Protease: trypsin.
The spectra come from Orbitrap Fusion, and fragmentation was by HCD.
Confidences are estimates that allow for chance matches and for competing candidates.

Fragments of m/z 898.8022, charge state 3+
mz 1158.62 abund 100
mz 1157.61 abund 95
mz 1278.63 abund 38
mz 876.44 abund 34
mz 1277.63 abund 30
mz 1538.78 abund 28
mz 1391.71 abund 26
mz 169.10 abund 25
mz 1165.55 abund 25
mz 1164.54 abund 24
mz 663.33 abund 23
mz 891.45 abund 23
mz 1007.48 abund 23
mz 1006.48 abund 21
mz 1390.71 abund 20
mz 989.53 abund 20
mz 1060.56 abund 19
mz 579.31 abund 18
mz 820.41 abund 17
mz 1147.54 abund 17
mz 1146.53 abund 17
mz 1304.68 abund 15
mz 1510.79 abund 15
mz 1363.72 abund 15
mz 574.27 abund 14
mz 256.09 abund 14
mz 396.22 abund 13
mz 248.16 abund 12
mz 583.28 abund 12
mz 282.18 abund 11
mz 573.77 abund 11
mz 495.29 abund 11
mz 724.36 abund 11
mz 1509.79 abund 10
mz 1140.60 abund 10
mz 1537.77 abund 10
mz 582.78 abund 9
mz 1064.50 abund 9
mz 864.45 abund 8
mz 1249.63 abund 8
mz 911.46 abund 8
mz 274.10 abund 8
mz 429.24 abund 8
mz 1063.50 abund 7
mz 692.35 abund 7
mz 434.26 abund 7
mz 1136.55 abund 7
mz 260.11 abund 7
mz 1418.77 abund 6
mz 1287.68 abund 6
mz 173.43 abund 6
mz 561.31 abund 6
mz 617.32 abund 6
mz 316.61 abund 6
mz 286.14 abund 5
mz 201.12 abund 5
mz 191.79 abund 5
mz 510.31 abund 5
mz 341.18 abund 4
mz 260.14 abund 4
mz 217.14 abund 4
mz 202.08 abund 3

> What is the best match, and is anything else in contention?
RLYQMQESGALLFPAINVNDSVTK
Confidence: 0.98

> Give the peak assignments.
169.10,internal-PA
201.12,internal-VT
248.16,y2+
256.09,internal-ESG-H2O
260.11,internal-QM
274.10,internal-ESG
282.18,internal-PAI
396.22,internal-PAIN
434.26,y4+
495.29,internal-PAINV
561.31,b4+
573.77,b10-H2O++
574.27,b10-H2O++ 13C
579.31,y11++
582.78,b10++
583.28,b10++ 13C
663.33,y6+
692.35,b5+
820.41,b6+
876.44,y8+
989.53,y9+
1060.56,y10+
1136.55,a10+
1140.60,y11-NH3+
1146.53,b10-H2O+
1147.54,b10-H2O+ 13C
1157.61,y11+
1158.62,y11+ 13C
1164.54,b10+
1165.55,b10+ 13C
1249.63,a11+
1277.63,b11+
1278.63,b11+ 13C
1304.68,y12+
1390.71,b12+
1391.71,b12+ 13C
1509.79,a13+
1510.79,a13+ 13C
1537.77,b13+

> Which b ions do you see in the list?
b4, b5, b6, b10, b11, b12 and b13.

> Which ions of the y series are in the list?
y2, y4, y6, y8, y9, y10, y11 and y12.

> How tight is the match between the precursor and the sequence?
Referenced to the computed m/z of 898.8022, the error is 0.0 ppm.

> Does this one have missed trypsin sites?
The count is 1, after R1.